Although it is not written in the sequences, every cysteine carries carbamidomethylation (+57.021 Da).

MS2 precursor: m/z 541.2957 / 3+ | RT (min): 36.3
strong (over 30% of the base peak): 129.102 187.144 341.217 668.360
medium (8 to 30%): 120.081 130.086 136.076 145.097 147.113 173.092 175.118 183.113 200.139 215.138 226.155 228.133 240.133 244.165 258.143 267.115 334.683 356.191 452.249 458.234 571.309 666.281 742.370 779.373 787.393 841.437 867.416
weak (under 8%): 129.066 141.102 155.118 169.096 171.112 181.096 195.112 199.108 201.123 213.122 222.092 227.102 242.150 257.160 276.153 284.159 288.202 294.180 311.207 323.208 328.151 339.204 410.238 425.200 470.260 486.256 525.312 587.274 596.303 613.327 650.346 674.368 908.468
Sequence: NLQKEEVLPTEPPK (99%)
PTMs: none
Monoisotopic mass: 1620.8723 Da
Explained intensity: 60%
Cleavages seen: 11 of 13
Protein's organism: Mus musculus
Precursor neutral mass: 1620.865 Da
What each peak is: 129.102 = y1-H2O; 130.086 = y1-NH3; 147.113 = y1; 171.112 = y3 2+; 181.096 = int. PT-H2O; 195.112 = int. PP; 199.108 = int. PT; 200.139 = a2; 226.155 = y2-H2O; 227.102 = int. EP; 228.133 = b2; 240.133 = int. KE-H2O; 242.150 = int. LQ; 244.165 = y2; 257.160 = int. QK; 258.143 = int. KE; 323.208 = y3-H2O; 328.151 = int. PTE; 334.683 = y6 2+; 341.217 = y3; 356.191 = b3; 425.200 = int. PTEP; 452.249 = y4-H2O; 470.260 = y4; 486.256 = int. KEEV; 571.309 = y5; 596.303 = b5-NH3; 613.327 = b5; 650.346 = y6-H2O; 668.360 = y6; 742.370 = b6; 841.437 = b7

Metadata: Species: Mus musculus. Protein cleavage by trypsin. Fragment spectra were generated by HCD and measured on Q Exactive HF.